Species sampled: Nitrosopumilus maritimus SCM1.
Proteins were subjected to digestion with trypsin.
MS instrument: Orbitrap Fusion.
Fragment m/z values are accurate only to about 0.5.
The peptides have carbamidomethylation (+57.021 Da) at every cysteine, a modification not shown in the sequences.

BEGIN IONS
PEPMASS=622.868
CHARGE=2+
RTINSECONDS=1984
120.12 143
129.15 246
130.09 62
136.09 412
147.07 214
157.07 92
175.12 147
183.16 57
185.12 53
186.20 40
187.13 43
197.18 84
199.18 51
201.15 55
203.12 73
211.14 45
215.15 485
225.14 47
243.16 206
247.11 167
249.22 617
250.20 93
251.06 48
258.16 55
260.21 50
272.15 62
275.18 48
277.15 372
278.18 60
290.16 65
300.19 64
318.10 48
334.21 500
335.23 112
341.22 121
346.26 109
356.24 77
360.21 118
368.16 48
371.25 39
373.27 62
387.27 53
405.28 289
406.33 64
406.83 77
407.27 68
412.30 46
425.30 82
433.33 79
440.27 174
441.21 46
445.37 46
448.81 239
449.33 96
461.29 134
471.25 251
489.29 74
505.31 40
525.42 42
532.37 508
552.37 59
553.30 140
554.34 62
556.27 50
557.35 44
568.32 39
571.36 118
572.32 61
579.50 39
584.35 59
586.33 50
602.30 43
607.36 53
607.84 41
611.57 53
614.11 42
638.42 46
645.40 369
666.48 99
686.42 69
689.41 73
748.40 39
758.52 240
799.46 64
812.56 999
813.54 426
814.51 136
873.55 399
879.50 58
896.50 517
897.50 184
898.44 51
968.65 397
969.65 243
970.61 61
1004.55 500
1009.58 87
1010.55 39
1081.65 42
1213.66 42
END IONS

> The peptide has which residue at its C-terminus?
Lysine [K].

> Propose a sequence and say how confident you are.
YLGVPENVILK
Estimated confidence: confident

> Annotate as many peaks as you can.
129.15 is y_1-H2O, 147.07 is y_1, 243.16 is y_2-NH3, 249.22 is a_2, 260.21 is y_2, 277.15 is b_2, 334.21 is b_3, 356.24 is y_3-NH3, 373.27 is y_3, 405.28 is a_4, 406.83 is y_7²⁺, 433.33 is b_4, 532.37 is y_10-H2O²⁺, 586.33 is y_5, 812.56 is y_7, 813.54 is y_7 13C, 968.65 is y_9, 969.65 is y_9 13C

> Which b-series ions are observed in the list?
b2, b3 and b4.